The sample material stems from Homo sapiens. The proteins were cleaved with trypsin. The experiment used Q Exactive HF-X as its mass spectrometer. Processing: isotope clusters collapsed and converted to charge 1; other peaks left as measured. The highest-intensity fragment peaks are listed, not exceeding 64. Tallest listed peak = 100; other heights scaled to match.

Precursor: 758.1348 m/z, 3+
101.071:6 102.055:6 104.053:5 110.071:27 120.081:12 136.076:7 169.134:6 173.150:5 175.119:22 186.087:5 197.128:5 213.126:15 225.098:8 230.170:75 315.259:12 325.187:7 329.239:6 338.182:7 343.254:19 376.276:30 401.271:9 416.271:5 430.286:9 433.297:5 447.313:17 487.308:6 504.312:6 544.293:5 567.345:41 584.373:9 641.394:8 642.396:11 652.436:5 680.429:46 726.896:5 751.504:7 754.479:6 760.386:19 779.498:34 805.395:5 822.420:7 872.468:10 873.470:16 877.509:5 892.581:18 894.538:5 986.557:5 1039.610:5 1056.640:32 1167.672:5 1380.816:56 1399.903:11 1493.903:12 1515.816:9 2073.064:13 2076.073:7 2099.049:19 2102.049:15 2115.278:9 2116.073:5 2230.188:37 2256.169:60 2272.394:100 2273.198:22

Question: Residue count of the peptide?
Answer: 16 amino acid residues.

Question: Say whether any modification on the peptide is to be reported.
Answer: Modified: yes (a TMT 6/10/11-plex tag on the N-terminus and a TMT 6/10/11-plex tag on K15).

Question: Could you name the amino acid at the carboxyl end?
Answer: Arginine, symbol R.

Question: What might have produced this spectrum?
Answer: (+229.16)-ISHLVLPVQPENALK(+229.16)R
Confidence: secure, 99%

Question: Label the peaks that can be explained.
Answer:
101.07	imm Q
102.06	imm E
110.07	imm H
175.12	y1
230.17	tag ion
315.26	a1
325.19	int(PVQ)
338.18	int(SHL)
343.25	b1
430.29	b2
567.35	b3
652.44	a4
680.43	b4
751.50	a5
779.50	b5
892.58	b6
1039.61	y7-NH3
1056.64	y7
1167.67	y8-NH3
1380.82	y10
1493.90	y11
2272.39	parent